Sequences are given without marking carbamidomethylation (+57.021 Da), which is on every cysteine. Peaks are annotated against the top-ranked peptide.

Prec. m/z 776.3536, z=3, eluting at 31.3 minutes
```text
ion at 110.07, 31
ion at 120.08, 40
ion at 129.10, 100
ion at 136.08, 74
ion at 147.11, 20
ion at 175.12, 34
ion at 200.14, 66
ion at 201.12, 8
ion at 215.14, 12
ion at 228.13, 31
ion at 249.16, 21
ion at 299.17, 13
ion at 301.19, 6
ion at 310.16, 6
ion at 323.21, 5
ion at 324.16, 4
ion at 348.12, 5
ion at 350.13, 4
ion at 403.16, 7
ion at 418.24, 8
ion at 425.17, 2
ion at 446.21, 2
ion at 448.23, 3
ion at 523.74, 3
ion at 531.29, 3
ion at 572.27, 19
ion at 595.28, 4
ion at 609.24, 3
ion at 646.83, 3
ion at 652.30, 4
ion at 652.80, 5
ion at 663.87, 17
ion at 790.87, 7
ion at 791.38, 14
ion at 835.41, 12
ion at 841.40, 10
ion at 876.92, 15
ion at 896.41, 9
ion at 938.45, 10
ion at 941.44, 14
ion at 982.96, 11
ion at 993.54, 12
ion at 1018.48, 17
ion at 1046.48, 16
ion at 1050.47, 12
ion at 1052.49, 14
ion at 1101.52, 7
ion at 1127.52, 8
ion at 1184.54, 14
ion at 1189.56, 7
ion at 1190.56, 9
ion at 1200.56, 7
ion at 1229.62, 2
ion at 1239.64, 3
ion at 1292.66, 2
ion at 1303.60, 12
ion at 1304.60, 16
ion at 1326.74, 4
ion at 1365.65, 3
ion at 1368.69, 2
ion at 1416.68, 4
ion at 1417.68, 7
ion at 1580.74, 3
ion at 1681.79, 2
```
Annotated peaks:
immonium H	110.07
immonium F	120.08
immonium Y	136.08
y_1	175.12
a_2	200.14
b_2	228.13
b_3	299.17
internal AM(ox)E	348.12
b_4	446.21
y_3	448.23
y_9^2	595.28
y_10^2	652.80
y_12^2	790.87
y_6	791.38
y_13^2	841.40
y_14^2	876.92
y_7	938.45
y_15^2	941.44
y_17-CH4SO^2	1018.48
y_17^2	1050.47
y_8	1052.49
y_9	1189.56
y_9 M+1	1190.56
y_10	1304.60
y_11	1417.68
y_12	1580.74
y_13	1681.79
Putative peptide: NLAM(ox)EATYIN(deam)HNFSQQCLR
Est. probability: 90%
PTMs: oxidation on M4 and deamidation on N10
Calculated monoisotopic mass: 2326.0471 Da
Explained intensity: 55%
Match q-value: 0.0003
From protein: Eukaryotic translation initiation factor 3 subunit D (EIF3D, O15371)
Protein positions: 311-329
Species: Homo sapiens
Residues the ladder does not order: N1-L2, S14-Q16, C17-L18

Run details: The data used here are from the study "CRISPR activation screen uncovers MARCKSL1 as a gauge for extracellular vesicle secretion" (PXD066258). The biological material was derived from Homo sapiens. Digested with trypsin. Ion dissociation was performed by HCD.